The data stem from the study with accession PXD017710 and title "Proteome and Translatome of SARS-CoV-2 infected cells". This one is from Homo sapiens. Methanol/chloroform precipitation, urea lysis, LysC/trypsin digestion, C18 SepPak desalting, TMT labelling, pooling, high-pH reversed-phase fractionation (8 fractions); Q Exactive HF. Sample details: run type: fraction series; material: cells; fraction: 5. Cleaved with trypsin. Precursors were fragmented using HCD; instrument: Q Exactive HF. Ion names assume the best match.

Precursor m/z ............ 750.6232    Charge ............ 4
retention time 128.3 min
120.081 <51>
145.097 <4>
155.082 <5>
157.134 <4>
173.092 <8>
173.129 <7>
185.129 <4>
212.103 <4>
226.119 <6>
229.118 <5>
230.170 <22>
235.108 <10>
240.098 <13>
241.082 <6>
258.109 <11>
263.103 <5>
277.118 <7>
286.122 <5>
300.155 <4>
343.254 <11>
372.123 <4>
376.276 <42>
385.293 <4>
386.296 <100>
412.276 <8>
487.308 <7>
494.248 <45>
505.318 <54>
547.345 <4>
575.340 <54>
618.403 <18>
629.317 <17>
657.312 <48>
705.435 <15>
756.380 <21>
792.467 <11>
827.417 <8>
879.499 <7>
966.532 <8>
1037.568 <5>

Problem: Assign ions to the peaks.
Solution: 376.276 (y1), 505.318 (y2), 618.403 (y3), 705.435 (y4), 792.467 (y5), 879.499 (y6), 966.532 (y7), 1037.568 (y8), 343.254 (b1), 494.248 (b2), 657.312 (b3), 756.380 (b4), 827.417 (b5), 487.308 (y2-18), 629.317 (a3), 145.097 (internal AT-28), 155.082 (internal AT-18), 157.134 (internal AL-28), 173.092 (internal AT), 185.129 (internal AL), 229.118 (internal LD), 235.108 (internal DF-28), 240.098 (internal EQ-18), 258.109 (internal EQ), 263.103 (internal DF), 277.118 (internal FE), 300.155 (internal ALD), 120.081 (imm. F), 230.170 (intact tag)

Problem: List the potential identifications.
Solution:
#1 [TMT6plex]-LC[Trioxidation]YVALDFEQEMATAASSSSLEK[TMT6plex]	0.90

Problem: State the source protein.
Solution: Actin, cytoplasmic 2 (ACTG1, P63261), residues 216 to 238 (not unique: other genes encoding it, 2).

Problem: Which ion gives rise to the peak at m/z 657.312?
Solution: At m/z 657.312: b3, corresponding to the first 3 residues (LCY), charge 1+.